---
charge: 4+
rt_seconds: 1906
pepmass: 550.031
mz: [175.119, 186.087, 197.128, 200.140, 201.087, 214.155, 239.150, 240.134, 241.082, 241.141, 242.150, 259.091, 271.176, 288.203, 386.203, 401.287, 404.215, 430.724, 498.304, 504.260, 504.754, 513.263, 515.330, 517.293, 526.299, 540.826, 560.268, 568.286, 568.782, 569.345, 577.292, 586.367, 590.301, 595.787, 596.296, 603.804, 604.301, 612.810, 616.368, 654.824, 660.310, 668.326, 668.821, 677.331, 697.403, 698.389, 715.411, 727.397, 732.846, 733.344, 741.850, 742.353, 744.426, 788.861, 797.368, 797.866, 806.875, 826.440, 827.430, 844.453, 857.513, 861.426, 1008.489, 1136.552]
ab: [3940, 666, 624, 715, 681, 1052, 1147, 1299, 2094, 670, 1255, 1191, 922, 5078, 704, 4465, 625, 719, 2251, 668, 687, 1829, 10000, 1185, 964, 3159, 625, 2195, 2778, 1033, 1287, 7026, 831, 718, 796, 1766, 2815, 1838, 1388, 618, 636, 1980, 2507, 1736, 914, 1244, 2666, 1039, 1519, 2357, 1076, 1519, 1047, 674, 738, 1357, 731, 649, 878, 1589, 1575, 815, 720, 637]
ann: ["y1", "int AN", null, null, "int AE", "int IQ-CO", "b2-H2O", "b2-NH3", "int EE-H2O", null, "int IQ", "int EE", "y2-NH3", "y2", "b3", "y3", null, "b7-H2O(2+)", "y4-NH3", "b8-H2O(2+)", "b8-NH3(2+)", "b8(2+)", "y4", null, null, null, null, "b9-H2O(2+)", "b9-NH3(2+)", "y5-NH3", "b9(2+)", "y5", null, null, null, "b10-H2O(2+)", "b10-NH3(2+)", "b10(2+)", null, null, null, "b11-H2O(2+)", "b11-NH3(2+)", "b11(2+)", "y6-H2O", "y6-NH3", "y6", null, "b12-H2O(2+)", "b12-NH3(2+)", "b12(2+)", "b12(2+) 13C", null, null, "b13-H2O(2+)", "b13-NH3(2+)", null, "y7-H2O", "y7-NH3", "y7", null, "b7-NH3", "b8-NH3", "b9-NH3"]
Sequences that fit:
1. QKENIQHFQAEEEANLLR (99%)
Modified residues: none | Theoretical neutral mass: 2196.0923 Da | Share of listed intensity explained: 82% | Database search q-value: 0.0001 | Stretches of unproven order: Q1-E3, N4-F8

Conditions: Species: Mus musculus. Streptavidin bead pull-down of biotinylated proteins from TurboID-MFN2 expressing cells; LC-MS/MS on Q Exactive. Sample details: strain: B16F10; material: cells; genotype: stable expression of TurboID-MFN2; extract: streptavidin pull-down of biotinylated proteins. Proteins were subjected to digestion with trypsin. Fragmentation by HCD; spectra measured on Q Exactive.